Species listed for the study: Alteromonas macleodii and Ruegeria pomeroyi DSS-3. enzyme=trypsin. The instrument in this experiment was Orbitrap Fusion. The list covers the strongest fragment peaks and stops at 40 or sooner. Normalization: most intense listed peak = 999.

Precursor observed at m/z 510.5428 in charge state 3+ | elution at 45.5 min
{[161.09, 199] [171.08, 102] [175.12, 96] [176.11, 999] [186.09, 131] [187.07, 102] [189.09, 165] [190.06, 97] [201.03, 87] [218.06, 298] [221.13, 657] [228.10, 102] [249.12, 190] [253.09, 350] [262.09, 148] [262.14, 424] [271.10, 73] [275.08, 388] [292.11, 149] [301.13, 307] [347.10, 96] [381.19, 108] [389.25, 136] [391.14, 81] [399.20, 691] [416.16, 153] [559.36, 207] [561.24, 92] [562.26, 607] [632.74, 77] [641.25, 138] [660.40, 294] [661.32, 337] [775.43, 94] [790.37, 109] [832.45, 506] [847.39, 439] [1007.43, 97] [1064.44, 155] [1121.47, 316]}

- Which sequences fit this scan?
  FTC[+57.0215]GGC[+57.0215]GEVYHDK
Confidence: high

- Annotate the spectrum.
  399.20 y3 | 221.13 a2 | 562.26 y4 | 847.39 y7 | 262.14 y2 | 275.08 C[+57.0215]GG internal | 253.09 HD internal | 1121.47 y10 | 301.13 YH internal | 218.06 C[+57.0215]G internal | 249.12 b2 | 1064.44 y9 | 416.16 YHD internal | 262.09 TC[+57.0215] internal | 641.25 y11^2 | 790.37 y6 | 381.19 y3-H2O | 187.07 GE internal | 1007.43 y8 | 190.06 C[+57.0215]G-CO internal | 347.10 C[+57.0215]GE internal | 561.24 y10^2 | 391.14 b3-H2O | 632.74 y11-NH3^2
Probable co-eluting peptide: STGDTGIITR (2+, m/z 510.77): 175.12 y1 | 189.09 b2 | 389.25 y3 | 559.36 y5 | 660.40 y6 | 775.43 y7 | 832.45 y8